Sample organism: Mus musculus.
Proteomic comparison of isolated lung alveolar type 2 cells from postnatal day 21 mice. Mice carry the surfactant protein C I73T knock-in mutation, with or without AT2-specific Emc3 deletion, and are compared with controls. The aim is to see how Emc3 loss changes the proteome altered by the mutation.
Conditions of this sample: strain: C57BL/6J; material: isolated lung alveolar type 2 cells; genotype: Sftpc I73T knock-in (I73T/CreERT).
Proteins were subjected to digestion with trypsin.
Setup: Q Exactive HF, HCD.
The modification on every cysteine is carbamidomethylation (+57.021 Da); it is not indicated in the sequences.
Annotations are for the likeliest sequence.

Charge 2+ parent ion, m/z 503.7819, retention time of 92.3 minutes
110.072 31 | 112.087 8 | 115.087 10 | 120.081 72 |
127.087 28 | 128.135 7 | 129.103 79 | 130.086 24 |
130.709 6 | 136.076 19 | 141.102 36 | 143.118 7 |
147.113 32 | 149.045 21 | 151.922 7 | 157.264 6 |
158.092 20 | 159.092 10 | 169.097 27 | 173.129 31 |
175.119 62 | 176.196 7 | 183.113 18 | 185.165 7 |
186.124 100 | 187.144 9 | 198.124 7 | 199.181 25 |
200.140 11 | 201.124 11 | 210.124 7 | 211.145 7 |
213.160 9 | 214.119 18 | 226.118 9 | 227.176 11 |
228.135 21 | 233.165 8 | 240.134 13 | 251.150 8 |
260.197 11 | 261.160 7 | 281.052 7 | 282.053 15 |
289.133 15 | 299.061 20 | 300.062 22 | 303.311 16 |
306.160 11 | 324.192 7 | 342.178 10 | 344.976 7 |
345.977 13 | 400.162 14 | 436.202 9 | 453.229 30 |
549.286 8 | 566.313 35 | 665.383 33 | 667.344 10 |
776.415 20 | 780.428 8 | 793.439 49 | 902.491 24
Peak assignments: y1 = 175.119 | y2 = 306.160 | y3 = 453.229 | y4 = 566.313 | y5 = 665.383 | y6 = 793.439 | b2 = 214.119 | b3 = 342.178 | y1-NH3 = 158.092 | y2-NH3 = 289.133 | y3-NH3 = 436.202 | y4-NH3 = 549.286 | y6-NH3 = 776.415 | a2 = 186.124 | R-NH3 immonium = 112.087 | F immonium = 120.081
ID: NVQVLFMR
ID confidence: firm
Chemical formula: C45H75N13O11S
Precursor mass error: +6.2 ppm
Backbone bonds with an ion: 6 of 7
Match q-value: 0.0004
Residues the ladder does not order: N1-V2